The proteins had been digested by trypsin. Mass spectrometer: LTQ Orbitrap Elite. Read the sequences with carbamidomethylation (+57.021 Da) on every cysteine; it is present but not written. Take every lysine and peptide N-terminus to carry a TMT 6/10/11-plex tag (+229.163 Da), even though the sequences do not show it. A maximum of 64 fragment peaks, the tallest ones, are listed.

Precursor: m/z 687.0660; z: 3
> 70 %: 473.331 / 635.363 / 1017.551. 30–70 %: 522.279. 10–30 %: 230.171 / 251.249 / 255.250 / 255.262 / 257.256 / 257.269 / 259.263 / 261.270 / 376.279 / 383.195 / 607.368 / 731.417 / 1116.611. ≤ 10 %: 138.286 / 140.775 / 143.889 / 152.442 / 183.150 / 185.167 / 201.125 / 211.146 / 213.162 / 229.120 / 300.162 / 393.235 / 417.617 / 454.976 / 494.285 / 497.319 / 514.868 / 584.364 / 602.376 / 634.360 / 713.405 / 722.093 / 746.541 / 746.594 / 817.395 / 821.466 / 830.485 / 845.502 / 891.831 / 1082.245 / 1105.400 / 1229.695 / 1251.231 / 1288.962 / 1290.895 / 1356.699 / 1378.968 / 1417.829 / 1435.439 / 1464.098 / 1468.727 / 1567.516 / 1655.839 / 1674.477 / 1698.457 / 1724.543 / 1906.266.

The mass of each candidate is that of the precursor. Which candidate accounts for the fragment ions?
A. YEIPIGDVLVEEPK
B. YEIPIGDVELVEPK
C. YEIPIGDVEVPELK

Pick A, YEIPIGDVLVEEPK.

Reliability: probable, 90%
Matched peaks:
internal IP-CO 183.150
internal VL-CO 185.167
internal VE-CO 201.125
internal IP 211.146
internal VL 213.162
internal VE 229.120
tag ion 230.171
y1 376.279
internal PIGD 383.195
b1 393.235
y2 473.331
a2 494.285
b2 522.279
y3-H2O 584.364
y3 602.376
a3 607.368
b3 635.363
y4-H2O 713.405
y4 731.417
y5 830.485
b5 845.502
b7 1017.551
b8 1116.611
b9 1229.695